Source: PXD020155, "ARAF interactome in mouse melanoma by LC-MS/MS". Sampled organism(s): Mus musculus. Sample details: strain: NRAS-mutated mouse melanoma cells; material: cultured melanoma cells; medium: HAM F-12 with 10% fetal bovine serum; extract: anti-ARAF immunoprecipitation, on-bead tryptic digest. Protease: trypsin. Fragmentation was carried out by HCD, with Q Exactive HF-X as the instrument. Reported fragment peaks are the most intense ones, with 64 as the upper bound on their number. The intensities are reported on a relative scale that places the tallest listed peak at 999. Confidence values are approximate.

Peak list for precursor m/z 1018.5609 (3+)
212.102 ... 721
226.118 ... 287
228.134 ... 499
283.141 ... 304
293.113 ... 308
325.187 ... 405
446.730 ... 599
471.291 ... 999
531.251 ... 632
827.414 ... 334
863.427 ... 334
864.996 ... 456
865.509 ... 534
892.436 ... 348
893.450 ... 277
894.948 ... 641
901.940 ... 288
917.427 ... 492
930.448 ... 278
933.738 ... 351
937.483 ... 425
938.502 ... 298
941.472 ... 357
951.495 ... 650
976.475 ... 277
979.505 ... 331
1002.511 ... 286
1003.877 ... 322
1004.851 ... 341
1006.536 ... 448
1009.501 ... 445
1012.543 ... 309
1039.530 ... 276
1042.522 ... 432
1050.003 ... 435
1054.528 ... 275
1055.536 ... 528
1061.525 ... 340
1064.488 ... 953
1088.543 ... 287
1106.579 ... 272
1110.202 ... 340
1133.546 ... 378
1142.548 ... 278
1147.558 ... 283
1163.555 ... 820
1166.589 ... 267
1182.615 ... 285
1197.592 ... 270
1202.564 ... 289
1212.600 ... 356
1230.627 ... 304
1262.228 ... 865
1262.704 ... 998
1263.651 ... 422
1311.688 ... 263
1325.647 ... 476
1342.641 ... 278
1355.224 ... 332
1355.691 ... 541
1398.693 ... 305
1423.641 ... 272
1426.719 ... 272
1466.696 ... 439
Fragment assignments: y15²⁺ at 865.00, y23²⁺ at 1262.23, b5 at 531.25, b13 at 1325.65, b25²⁺ at 1355.22, b17-H2O²⁺ at 892.44, parent-H2O³⁺ at 1012.54
Best hit: TRTGDVVLAEPADFESLLLSRPVLEGLR
Probability correct: 0.60
Runners-up: something else (0.40)